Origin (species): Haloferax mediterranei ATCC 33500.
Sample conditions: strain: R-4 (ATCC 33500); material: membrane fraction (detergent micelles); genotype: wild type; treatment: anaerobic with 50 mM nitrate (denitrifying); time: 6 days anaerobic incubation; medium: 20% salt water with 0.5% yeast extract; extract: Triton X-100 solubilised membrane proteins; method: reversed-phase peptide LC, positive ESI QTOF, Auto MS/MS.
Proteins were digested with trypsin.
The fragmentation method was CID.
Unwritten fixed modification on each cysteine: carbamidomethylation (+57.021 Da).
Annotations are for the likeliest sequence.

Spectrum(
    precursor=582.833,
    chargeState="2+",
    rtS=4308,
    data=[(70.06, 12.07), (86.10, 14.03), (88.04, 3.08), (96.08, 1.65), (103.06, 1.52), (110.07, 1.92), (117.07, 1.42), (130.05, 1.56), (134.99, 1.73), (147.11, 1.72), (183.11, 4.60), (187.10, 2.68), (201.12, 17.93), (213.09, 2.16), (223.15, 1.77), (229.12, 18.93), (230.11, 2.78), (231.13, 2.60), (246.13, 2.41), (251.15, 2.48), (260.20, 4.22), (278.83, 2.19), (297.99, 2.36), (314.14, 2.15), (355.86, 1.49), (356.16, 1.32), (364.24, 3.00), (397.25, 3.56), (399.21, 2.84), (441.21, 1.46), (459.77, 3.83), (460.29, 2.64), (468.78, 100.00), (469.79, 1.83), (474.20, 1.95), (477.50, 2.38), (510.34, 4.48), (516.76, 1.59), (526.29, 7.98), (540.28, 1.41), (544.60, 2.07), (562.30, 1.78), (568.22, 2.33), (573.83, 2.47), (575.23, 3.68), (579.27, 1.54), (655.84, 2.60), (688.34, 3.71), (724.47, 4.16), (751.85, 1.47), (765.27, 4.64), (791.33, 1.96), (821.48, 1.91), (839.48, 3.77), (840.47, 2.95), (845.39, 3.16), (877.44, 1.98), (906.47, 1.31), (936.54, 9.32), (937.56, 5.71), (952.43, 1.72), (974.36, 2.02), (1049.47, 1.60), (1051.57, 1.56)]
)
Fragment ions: {"147.11": "y1", "260.20": "y2", "397.25": "y3", "510.34": "y4", "724.47": "y6", "839.48": "y7", "936.54": "y8", "468.78": "y8 2+", "1051.57": "y9", "526.29": "y9 2+", "229.12": "b2", "441.21": "b4", "821.48": "y7-H2O", "459.77": "y8-H2O 2+", "201.12": "a2", "573.83": "prec-H2O 2+", "213.09": "DP internal", "364.24": "LLH internal", "70.06": "Imm-P", "86.10": "Imm-L/I"}
Proposed sequence: LDPDTLLHLK (almost certain)
Modified residues: none; Chemical formula: C53H89N13O16; Monoisotopic mass: 1163.6550 Da; Intensity explained: 68%; Cleavages seen: 8 of 9; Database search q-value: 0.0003; Protein match: AAA family ATPase (aaa, I3R764); Protein positions: 23-32; Taxon: Haloferax mediterranei; Observed mass: 1163.651 Da